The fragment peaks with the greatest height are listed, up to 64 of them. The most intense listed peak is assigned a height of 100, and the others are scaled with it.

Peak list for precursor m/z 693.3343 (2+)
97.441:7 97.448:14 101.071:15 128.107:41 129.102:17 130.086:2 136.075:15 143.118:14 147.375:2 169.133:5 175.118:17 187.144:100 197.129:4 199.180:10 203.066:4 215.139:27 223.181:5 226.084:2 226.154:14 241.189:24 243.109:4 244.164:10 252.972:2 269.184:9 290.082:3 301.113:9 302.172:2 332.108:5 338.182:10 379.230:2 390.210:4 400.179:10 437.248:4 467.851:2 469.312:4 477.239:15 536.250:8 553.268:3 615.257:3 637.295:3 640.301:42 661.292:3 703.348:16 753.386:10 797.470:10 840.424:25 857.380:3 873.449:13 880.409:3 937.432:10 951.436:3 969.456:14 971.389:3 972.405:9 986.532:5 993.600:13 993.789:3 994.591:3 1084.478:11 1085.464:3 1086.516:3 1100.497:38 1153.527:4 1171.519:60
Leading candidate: TLSDESIYSSQR, 0.99
Formula: C57H92N16O24
Precursor mass error: +5.1 ppm
Cleavages seen: 9 of 11
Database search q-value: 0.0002
From protein: Signal-induced proliferation-associated 1-like protein 1 (Sipa1l1, Q8C0T5)
Species: Mus musculus
Observed mass: 1384.654 Da
Fragment assignments: 187.144 [a2], 1171.519 [y10], 640.301 [y5], 215.139 [b2], 840.424 [y7], 175.118 [y1], 477.239 [y4], 101.071 [Q immonium], 136.075 [Y immonium], 969.456 [y8], 1084.478 [y9], 753.386 [y6], 332.108 [int. SDE], 390.210 [y3], 203.066 [int. SD], 197.129 [b2-H2O], 615.257 [b6-H2O], 302.172 [b3]

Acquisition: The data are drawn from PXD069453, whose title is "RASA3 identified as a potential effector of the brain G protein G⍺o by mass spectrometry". Biological source: Mus musculus. The sample: material: whole brain lysate immunoprecipitate; treatment: anti-Gαo IP, GTPγS; dose: 100 µM nucleotide; extract: gel plug in-gel tryptic digest. Proteins were digested with trypsin. Fragmentation: HCD; instrument: Q Exactive Plus.